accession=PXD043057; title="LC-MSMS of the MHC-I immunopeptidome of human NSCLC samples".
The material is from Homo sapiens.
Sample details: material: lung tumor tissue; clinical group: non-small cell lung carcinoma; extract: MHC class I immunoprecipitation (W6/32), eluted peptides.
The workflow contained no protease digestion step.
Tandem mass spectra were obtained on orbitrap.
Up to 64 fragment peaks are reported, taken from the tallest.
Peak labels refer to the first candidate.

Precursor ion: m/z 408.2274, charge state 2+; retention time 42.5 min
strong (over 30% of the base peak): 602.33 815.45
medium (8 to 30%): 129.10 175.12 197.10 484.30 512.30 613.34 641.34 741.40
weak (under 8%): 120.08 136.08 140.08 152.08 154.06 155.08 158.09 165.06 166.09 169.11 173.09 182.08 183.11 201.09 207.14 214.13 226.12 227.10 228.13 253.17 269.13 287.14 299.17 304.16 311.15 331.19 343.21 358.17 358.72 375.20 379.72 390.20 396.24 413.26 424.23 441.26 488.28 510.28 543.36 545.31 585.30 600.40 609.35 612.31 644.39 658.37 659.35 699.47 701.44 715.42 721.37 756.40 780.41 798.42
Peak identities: 175.12 y1 +R, 304.16 y2 +E, 375.20 y3 +A, 488.28 y4 +L, 545.31 y5 +G, 602.33 y6 +G, 379.72 y7++ +R, 214.13 b2 +GR, 441.26 b5 +GGL, 512.30 b6 +A, 641.34 b7 +E, 158.09 y1-NH3, 287.14 y2-NH3, 358.17 y3-NH3, 585.30 y6-NH3, 741.40 y7-NH3, 197.10 b2-NH3, 311.15 b4-NH3, 424.23 b5-NH3, 413.26 a5, 484.30 a6, 613.34 a7, 815.45 precursor, 228.13 internal GGL, 299.17 internal GGLA
Peptide: GRGGLAER 0.99
Modifications: none
Molecular formula: C32H58N14O11
Monoisotopic mass: 814.4409 Da
Share of listed intensity explained: 72%
Observed mass: 814.440 Da
Order not fixed by the main ion series: none